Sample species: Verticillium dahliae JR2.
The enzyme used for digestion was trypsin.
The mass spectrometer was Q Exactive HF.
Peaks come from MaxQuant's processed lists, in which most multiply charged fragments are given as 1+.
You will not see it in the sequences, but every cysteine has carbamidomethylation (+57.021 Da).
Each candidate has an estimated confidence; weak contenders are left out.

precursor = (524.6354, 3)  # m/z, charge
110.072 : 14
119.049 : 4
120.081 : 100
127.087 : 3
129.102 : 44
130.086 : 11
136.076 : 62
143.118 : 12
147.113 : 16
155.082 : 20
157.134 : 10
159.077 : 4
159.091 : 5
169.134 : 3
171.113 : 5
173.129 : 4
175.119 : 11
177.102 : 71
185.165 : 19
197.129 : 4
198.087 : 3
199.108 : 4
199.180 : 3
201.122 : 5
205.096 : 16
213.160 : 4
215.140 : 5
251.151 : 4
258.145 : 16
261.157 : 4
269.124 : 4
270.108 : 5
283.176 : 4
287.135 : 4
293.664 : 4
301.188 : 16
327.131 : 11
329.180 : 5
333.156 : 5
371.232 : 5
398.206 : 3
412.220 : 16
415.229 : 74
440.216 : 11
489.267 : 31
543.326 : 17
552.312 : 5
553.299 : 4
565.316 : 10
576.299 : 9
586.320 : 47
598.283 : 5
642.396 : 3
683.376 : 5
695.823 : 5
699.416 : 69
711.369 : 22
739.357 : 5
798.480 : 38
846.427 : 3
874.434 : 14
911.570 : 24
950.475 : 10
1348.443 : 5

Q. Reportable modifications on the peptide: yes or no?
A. No modification to report.

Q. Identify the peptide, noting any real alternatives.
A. GFQASGILVGVKPGNK (very high)

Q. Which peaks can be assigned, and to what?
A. y1 at 147.113, y2 at 261.157, y4 at 415.229, y5 at 543.326, y6 at 642.396, y7 at 699.416, y8 at 798.480, y9 at 911.570, b2 at 205.096, b3 at 333.156, y1-H2O at 129.102, y1-NH3 at 130.086, y4-NH3 at 398.206, a2 at 177.102, int(PG-CO) at 127.087, int(GI-CO) at 143.118, int(PG) at 155.082, int(AS) at 159.077, int(GI) at 171.113, int(LV-CO) at 185.165, int(LV) at 213.160, int(SGI) at 258.145, int(PGN) at 269.124, int(KPG) at 283.176, int(QAS) at 287.135, int(ASGI) at 329.180, int(SGIL) at 371.232, F immonium at 120.081

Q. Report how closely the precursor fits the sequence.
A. theoretical_mz=524.6350; error=+0.8 ppm.

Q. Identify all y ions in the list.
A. y1, y2, y4, y5, y6, y7, y8 and y9.

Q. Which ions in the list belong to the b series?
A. b2 and b3.

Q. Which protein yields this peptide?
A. Arginine biosynthesis bifunctional protein ArgJ, mitochondrial (BJF96_g6038, A0AA44WJF6), residues 46 to 61 (shared; other genes: 1).